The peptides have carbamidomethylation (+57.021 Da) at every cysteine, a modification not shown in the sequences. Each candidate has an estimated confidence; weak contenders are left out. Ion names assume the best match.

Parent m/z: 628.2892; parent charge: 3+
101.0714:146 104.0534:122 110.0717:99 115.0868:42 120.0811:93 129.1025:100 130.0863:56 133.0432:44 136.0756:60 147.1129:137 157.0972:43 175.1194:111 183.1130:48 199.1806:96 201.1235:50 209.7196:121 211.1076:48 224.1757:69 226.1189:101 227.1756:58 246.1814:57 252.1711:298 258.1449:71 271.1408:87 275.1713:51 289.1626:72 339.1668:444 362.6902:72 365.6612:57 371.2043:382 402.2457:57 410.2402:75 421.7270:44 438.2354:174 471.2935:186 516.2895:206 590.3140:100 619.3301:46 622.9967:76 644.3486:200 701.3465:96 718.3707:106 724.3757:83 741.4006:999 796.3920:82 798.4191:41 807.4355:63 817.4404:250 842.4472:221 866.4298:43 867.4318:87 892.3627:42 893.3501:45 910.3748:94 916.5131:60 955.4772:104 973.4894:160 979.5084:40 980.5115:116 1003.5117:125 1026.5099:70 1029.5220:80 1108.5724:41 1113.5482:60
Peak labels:
175.1194 → y1
289.1626 → y2
402.2457 → y3
516.2895 → y4
644.3486 → y5
741.4006 → y6
371.2043 → y6²⁺
842.4472 → y7
421.7270 → y7²⁺
973.4894 → y8
157.0972 → b2
271.1408 → b3
910.3748 → b9
724.3757 → y6-NH3
362.6902 → y6-NH3²⁺
955.4772 → y8-H2O
1026.5099 → y9-H2O
1113.5482 → y10-H2O
892.3627 → b9-H2O
893.3501 → b9-NH3
129.1025 → a2
226.1189 → internal PQ
101.0714 → immonium Q
104.0534 → immonium M
120.0811 → immonium F
133.0432 → immonium C(cam)
Ranked matches:
#1 VGNFSSCSAMTPQNLNR (confidence 0.99)
Mods: only the fixed ones
Chemical formula: C76H123N25O27S2
Error: -0.2 ppm
Bond coverage: 10 of 16
Source protein: Keratin, type II cuticular Hb4 (KRT84, Q9NSB2)
Position in protein: 14-30
Organism: Homo sapiens
Measured neutral mass: 1881.846 Da

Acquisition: This one is from Homo sapiens. Sample conditions: material: stimulated saliva; extract: LysC and trypsin digest; method: nano-LC C18 reversed phase, Q Exactive HF, top12 DDA HCD. Enzyme used for proteolysis: trypsin. Fragmentation was done with HCD.